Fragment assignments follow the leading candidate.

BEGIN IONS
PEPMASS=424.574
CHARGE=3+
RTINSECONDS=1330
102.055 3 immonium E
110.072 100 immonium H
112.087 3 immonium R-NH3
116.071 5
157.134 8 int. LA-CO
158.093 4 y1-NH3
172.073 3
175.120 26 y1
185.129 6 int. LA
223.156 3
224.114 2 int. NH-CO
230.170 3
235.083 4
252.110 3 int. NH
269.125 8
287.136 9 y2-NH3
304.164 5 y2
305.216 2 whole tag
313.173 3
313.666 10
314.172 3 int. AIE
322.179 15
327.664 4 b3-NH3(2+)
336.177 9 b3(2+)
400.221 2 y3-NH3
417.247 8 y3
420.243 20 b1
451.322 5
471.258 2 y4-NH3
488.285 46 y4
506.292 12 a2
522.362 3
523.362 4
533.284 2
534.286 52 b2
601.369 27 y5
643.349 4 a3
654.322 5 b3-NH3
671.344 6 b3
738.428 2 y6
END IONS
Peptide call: (tmtpro)-DNHLAIER
How sure: 0.99
Close rivals: n/a
Elemental formula: C48[13C]7H91N15[15N]2O17
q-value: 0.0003
Protein's organism: Mus musculus

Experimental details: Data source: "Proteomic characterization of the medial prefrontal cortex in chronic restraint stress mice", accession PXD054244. This one is from Mus musculus. Recorded for this sample: material: medial prefrontal cortex. The digest was prepared with trypsin. The instrument was Orbitrap Fusion Lumos.